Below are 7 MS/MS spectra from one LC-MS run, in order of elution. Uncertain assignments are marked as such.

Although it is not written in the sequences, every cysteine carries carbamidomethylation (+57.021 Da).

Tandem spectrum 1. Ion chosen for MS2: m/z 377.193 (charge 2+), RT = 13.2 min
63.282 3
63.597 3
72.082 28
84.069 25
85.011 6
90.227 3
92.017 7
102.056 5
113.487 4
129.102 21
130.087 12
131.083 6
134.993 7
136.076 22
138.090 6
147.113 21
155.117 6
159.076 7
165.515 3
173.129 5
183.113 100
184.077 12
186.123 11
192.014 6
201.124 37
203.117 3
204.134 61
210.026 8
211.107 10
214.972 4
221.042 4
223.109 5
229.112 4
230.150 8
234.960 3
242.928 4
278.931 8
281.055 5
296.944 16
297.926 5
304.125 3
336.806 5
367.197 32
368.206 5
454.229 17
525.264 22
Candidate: EVASYGK
Conf.: 95%
Explained peaks:
mz,ion
72.082,immonium V
102.056,a1
129.102,y1-H2O
130.087,y1-NH3
131.083,internal AS-CO
136.076,immonium Y
147.113,y1
159.076,internal AS
186.123,y2-H2O
201.124,a2
204.134,y2
211.107,b2-H2O
367.197,y3
454.229,y4
525.264,y5

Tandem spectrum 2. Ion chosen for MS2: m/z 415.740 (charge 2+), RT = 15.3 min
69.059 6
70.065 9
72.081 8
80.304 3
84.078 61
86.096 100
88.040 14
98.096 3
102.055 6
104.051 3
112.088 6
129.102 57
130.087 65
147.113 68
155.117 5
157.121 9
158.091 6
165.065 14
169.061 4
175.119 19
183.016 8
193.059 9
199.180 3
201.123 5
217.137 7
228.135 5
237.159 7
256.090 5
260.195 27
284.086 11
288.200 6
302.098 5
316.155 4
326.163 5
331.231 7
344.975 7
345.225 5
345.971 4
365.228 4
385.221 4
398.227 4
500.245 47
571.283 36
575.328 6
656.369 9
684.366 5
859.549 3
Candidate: REVDAIK
Conf.: 50%
Explained peaks:
mz,ion
72.081,immonium V
86.096,immonium L/I
88.040,immonium D
102.055,immonium E
112.088,immonium R-NH3
129.102,y1-H2O
130.087,y1-NH3
147.113,y1
260.195,y2
331.231,y3
385.221,b3
500.245,b4
571.283,b5
656.369,y6-H2O
684.366,b6

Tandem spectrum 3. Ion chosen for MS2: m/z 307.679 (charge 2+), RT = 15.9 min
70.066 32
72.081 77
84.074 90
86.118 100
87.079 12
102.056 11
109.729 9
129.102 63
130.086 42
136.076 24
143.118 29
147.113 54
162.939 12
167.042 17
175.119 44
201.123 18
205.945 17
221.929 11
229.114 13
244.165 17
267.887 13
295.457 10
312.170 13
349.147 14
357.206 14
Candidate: unassigned

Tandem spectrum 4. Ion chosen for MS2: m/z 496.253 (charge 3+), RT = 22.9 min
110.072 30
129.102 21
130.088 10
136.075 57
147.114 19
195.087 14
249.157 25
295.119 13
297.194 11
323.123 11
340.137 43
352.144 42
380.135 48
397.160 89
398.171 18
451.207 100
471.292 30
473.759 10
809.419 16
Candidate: unassigned

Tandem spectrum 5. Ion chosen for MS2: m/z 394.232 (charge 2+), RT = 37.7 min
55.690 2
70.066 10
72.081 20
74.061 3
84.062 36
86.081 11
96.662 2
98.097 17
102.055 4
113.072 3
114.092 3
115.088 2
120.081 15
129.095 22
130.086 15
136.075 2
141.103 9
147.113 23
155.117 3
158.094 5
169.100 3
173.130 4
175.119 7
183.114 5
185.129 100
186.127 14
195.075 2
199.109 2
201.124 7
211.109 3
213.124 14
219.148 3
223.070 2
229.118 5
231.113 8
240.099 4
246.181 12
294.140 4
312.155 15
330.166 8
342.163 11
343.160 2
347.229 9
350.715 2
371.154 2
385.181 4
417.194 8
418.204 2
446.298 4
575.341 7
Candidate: unidentified

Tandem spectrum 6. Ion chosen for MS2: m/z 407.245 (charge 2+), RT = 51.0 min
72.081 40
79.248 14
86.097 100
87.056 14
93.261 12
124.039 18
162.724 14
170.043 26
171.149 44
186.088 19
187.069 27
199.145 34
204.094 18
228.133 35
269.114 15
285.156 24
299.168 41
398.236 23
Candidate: none found

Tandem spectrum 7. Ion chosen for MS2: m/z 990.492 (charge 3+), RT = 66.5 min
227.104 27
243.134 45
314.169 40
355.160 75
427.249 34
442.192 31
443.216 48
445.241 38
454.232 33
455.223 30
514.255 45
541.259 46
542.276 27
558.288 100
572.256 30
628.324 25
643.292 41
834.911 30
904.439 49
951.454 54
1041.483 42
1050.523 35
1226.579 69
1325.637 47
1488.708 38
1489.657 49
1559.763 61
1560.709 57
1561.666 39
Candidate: no confident match
A peptide near this m/z would explain some peaks: LALEEAEISPEQVAYVNAHGTSTPANEK [z=3] - y5 558.288, y9 904.439, y12 1226.579, y13 1325.637, y14 1488.708

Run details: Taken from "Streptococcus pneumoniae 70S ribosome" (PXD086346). Source species: Streptococcus pneumoniae TIGR4. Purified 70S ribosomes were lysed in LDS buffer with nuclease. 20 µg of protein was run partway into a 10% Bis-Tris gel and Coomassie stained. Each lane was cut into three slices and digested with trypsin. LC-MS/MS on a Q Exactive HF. The sample: strain: TIGR4; material: purified 70S ribosome; genotype: wild type; extract: in-gel trypsin digest, three gel slices. Digestion protease: trypsin. The instrument in this experiment was Q Exactive HF.